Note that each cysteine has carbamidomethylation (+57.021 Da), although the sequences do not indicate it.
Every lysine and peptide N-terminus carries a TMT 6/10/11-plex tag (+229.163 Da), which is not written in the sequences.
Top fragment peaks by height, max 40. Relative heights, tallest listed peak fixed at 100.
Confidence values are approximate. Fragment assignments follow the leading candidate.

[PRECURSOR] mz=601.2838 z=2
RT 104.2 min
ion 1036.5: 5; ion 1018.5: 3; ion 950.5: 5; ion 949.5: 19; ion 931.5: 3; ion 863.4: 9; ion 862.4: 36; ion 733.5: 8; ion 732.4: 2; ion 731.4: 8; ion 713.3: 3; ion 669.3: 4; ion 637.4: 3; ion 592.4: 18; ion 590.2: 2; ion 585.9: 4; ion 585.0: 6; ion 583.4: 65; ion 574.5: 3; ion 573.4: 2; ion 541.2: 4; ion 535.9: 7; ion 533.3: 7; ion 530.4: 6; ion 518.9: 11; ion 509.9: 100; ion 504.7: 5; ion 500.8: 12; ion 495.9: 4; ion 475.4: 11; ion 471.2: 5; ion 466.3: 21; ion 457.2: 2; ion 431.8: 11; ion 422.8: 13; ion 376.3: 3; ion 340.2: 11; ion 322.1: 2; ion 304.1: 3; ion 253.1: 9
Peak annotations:
- 253.1: y2+ +SF
- 340.2: y3+ +S
- 471.2: y4+ +M
- 669.3: y6+ +PT
- 533.3: b3+ +TSD
- 731.4: b5+ +PT
- 862.4: b6+ +M
- 949.5: b7+ +S
- 1036.5: b8+ +S
- 322.1: y3-H2O+
- 713.3: b5-H2O+
- 931.5: b7-H2O+
- 1018.5: b8-H2O+
- 592.4: prec-H2O++
- 732.4: b5+ isotope
- 863.4: b6+ isotope
- 950.5: b7+ isotope
Top candidate: TSDPTMSSF
Probability correct: 0.99
Other possibilities: none found
PTMs: only the fixed ones
Elemental formula: C48[13C]4H81N10[15N]O19S
Calculated mass: 1200.5535 Da
Precursor mass error: -0.4 ppm
Bonds covered: 5 of 8
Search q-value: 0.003
From protein: Collagen alpha-1(XII) chain (Col12a1, Q60847)
Position in protein: 1095-1103
Observed mass: 1200.553 Da

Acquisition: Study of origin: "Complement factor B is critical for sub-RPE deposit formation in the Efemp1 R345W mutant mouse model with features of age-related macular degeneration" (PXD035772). The biological material was derived from Mus musculus. The digest was prepared with trypsin. Which instrument and fragmentation? Orbitrap Fusion Lumos and CID. MS2 resolution: low (0.5 m/z tolerance).